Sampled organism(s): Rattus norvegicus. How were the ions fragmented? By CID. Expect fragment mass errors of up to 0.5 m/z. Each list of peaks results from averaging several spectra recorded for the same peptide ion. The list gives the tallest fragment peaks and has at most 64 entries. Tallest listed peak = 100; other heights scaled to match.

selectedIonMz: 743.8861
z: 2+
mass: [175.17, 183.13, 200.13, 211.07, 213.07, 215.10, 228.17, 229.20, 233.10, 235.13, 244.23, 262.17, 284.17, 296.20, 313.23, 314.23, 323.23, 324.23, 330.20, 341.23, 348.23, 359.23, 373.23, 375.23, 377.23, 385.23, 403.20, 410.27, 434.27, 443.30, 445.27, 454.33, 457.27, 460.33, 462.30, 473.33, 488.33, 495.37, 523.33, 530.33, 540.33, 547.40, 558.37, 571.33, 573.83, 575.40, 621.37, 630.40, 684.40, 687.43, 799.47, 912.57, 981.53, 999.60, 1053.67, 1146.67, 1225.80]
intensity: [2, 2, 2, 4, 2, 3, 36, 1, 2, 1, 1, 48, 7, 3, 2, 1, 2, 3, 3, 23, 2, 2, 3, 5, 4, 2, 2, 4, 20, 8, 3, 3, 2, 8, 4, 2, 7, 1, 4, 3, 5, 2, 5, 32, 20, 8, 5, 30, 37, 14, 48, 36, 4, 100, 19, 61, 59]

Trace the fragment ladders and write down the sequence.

Precursor m/z 743.8861, charge 2+, neutral mass 1485.758 Da.

y ions: C-terminus first, starting mass water plus a proton (19.018):
y1 175.17: +156.15 = R
y2 262.17: +87.00 = S
y3 377.23: +115.06 = D
y4 434.27: +57.04 = G
y5 571.33: +137.06 = H
y6 684.40: +113.07 = L/I
y7 799.47: +115.07 = D
y8 912.57: +113.10 = L/I
y9 999.60: +87.03 = S
y10 1146.67: +147.07 = F
Going from the last y ion to the whole peptide (MH+): 340.09 = an open gap

b series (read from the N-terminus; start 1.007, a proton):
b2 228.17: +227.16 = a gap that could be A + R, or K/Q + V, or L/I + N
b3 341.23: +113.06 = L/I
b4 488.33: +147.10 = F
b5 575.40: +87.07 = S
b(n) 1053.67: +478.27 = an open gap
b(n) 1225.80: +172.13 = a gap that could be A + T, or D + G
Spacing between the final b ion and MH+ minus water: 242.95 = a gap that could be D + K/Q, or E + N, or G + W, or R + S

The steps fix <227.16>LFSLDLHGDSR, where a mass stands for residues that they leave open. L is written for L/I.

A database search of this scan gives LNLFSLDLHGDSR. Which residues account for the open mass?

The gap of 227.16 is LN, calculated 227.127.
The peptide's calculated mass is 1485.758 Da.

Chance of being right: 0.99
Explained peaks: 175.17 y1+, 262.17 y2+, 377.23 y3+, 434.27 y4+, 571.33 y5+, 684.40 y6+, 799.47 y7+, 912.57 y8+, 999.60 y9+, 1146.67 y10+, 573.83 y10++, 630.40 y11++, 687.43 y12++, 228.17 b2+, 341.23 b3+, 488.33 b4+, 575.40 b5+, 1053.67 b9+, 1225.80 b11+, 244.23 y2-H2O+, 359.23 y3-H2O+, 981.53 y9-H2O+, 621.37 y11-H2O++, 211.07 b2-NH3+, 323.23 b3-H2O+, 324.23 b3-NH3+, 558.37 b5-NH3+, 313.23 a3+, 460.33 a4+